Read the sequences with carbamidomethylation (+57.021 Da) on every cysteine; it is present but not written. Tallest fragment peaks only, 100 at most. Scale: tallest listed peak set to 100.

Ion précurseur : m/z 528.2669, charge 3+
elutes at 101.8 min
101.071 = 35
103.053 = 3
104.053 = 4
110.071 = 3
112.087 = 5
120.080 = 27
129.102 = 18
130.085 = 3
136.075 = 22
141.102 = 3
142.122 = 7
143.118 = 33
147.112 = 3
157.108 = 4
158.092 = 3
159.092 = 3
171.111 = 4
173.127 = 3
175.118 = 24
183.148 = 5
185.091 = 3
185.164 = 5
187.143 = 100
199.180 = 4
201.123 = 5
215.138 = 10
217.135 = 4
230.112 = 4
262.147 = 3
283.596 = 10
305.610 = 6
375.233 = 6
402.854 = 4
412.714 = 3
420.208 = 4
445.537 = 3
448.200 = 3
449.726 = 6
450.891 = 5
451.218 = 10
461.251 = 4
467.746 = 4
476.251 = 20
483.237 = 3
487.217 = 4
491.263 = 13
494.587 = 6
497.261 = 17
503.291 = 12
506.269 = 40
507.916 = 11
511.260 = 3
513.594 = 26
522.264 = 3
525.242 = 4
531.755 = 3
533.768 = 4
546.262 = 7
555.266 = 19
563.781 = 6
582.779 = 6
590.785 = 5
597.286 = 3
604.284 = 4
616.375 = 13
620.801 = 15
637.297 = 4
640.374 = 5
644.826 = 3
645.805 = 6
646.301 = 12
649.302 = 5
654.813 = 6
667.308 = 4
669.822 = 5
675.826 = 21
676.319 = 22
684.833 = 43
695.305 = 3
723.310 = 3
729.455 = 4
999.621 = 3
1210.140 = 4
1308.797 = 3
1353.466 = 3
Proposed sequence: none found
Observed mass: 1581.779 Da

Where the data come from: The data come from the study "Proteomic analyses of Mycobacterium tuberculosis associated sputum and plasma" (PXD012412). The study's record names Mycobacterium tuberculosis and Homo sapiens. Proteins digested by filter-aided sample preparation (FASP) with trypsin; shotgun LC-MS/MS on an Ultimate 3000 nano-LC coupled to a Q Exactive mass spectrometer, data-dependent acquisition. Recorded for this sample: extract: FASP tryptic digest. Peptides were produced with trypsin as the protease. Note that the data were acquired on Q Exactive with HCD fragmentation.